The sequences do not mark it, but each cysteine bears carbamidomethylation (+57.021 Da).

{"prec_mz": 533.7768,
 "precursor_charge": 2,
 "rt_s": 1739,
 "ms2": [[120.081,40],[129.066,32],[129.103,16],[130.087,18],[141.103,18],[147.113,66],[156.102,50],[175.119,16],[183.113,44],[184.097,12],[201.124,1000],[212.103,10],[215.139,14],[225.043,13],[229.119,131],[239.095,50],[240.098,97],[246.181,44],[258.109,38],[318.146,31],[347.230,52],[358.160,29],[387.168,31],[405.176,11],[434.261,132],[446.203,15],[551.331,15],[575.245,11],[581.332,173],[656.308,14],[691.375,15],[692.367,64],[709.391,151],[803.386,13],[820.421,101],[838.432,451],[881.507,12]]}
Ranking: {"DIEQFSTVK": "very strong"}
Chemical formula: C47H75N11O17
Intensity explained: 88%
Neutral mass: 1065.539 Da
Order not fixed by the main ion series: D1-I2
Marked peaks: [(147.113, "y1"), (246.181, "y2"), (347.230, "y3"), (434.261, "y4"), (581.332, "y5"), (709.391, "y6"), (838.432, "y7"), (229.119, "b2"), (358.160, "b3"), (129.103, "y1-H2O"), (130.087, "y1-NH3"), (691.375, "y6-H2O"), (692.367, "y6-NH3"), (820.421, "y7-H2O"), (201.124, "a2"), (240.098, "internal EQ-H2O"), (258.109, "internal EQ"), (387.168, "internal EQF-H2O"), (405.176, "internal EQF"), (120.081, "imm. F")]

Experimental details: This one is from Homo sapiens. Method used for fragmentation: HCD.